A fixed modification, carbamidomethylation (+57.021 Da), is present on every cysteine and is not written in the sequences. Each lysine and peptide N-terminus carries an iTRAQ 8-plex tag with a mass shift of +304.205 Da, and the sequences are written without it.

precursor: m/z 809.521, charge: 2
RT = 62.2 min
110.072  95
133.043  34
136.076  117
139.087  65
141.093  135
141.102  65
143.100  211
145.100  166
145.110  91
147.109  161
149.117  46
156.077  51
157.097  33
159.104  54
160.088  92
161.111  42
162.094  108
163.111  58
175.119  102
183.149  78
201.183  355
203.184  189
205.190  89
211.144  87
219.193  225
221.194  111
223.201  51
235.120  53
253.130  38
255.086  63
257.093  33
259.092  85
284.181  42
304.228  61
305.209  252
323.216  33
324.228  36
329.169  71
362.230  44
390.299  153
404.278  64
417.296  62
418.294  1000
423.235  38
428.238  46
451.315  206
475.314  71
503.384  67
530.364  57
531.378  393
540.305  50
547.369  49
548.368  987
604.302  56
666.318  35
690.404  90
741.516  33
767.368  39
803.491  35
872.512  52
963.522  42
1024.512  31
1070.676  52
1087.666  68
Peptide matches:
1. IIPLLTDPK (near certain)
Elemental formula: C62[13C]14H132N16[15N]2O19
Calculated mass: 1617.0327 Da
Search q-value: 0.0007
From protein: Epoxide hydrolase 1 (EPHX1, P07099)
Species: Homo sapiens
Neutral mass: 1617.027 Da
Stretches of unproven order: P3-L4, L5-D7
Assigned peaks: tag ion (305.209); int. IPL (324.228); a1 (390.299); b1 (418.294); y1 (451.315); a2 (503.384); b2 (531.378); y2 (548.368); b4 (741.516); b7 (1070.676); y7 (1087.666)

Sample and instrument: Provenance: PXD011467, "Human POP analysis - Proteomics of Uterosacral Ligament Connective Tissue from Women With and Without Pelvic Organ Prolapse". The sample is from Homo sapiens. The sample: material: uterosacral ligament connective tissue. Peptides were produced with trypsin as the protease. MS instrument: Q Exactive.